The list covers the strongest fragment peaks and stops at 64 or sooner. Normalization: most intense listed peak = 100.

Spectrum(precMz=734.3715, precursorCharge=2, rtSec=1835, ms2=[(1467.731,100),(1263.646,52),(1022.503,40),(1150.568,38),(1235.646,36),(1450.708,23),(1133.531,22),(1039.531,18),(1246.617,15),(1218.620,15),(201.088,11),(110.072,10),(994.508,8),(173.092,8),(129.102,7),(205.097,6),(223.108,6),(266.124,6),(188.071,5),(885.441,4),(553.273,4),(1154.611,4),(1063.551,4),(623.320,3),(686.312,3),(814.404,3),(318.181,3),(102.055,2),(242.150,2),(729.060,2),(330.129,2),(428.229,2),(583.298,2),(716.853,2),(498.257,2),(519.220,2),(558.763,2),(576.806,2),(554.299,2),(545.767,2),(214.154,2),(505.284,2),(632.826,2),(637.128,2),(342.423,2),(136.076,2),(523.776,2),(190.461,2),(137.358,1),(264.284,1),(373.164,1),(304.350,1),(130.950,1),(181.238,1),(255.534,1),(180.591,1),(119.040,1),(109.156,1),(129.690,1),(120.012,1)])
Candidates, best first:
- AEEEARKAHQLW - 0.99
Modifications: none; Monoisotopic mass: 1466.7266 Da; Precursor mass error: +1.2 ppm; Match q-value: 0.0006; Measured neutral mass: 1466.728 Da; Residues the ladder does not order: A1-E2, A5-R6
What each peak is: 102.055 (immonium E); 110.072 (immonium H); 173.092 (a2); 201.088 (b2); 205.097 (y1); 214.154 (int. QL-CO); 242.150 (int. QL); 266.124 (int. HQ); 318.181 (y2); 330.129 (b3); 428.229 (y3-H2O); 505.284 (y8²⁺); 583.298 (y4); 623.320 (b11-H2O²⁺); 686.312 (b6); 814.404 (b7); 885.441 (b8); 994.508 (a9); 1022.503 (b9); 1133.531 (b10-NH3); 1150.568 (b10); 1235.646 (a11); 1246.617 (b11-NH3); 1263.646 (b11); 1467.731 (precursor)

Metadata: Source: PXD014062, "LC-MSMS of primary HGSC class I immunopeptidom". The sample was obtained from Homo sapiens. Enzyme: none (no digestion step). The spectra were recorded on Q Exactive HF.